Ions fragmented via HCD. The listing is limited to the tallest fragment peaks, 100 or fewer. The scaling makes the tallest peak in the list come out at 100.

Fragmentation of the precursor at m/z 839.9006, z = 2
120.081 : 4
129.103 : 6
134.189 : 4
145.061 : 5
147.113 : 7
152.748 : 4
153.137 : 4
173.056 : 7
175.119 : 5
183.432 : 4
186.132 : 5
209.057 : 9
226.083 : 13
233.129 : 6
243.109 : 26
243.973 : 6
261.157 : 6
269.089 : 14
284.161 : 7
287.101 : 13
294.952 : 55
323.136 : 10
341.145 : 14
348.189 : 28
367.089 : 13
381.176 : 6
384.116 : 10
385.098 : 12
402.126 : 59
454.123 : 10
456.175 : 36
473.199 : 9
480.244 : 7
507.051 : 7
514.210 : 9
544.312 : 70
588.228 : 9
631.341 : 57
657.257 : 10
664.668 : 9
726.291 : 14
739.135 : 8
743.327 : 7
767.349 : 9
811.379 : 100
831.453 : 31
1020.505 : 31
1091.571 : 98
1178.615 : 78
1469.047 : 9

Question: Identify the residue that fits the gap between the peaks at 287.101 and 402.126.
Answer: The residue mass of aspartate (D) is 115.027, which matches the gap of 115.025.

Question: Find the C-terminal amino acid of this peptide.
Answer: Residue: lysine (K).

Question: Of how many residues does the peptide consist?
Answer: Peptide length = 16 residues.

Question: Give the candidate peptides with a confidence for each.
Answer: DGNDVSPYSLSPVSNK
Estimated probability: 99%
Runners-up: none close

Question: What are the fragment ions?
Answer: 129.103 [y1-H2O], 145.061 [a2], 147.113 [y1], 173.056 [b2], 261.157 [y2], 269.089 [b3-H2O], 284.161 [int(VSP)], 287.101 [b3], 348.189 [y3], 384.116 [b4-H2O], 385.098 [b4-NH3], 402.126 [b4], 544.312 [y5], 588.228 [b6], 631.341 [y6], 831.453 [y8], 1091.571 [y10], 1178.615 [y11]

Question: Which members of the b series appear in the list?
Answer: b2, b3, b4 and b6.

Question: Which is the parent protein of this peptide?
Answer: Fizzy-related protein homolog (FZR1, Q9UM11), residues 141 to 156.

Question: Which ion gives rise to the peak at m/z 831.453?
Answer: The annotation at m/z 831.453 is y8, which stands for the last 8 residues (SLSPVSNK), charge 1+.

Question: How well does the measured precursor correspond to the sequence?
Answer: The calculated value is m/z 839.8996, and the resulting error is +1.2 ppm.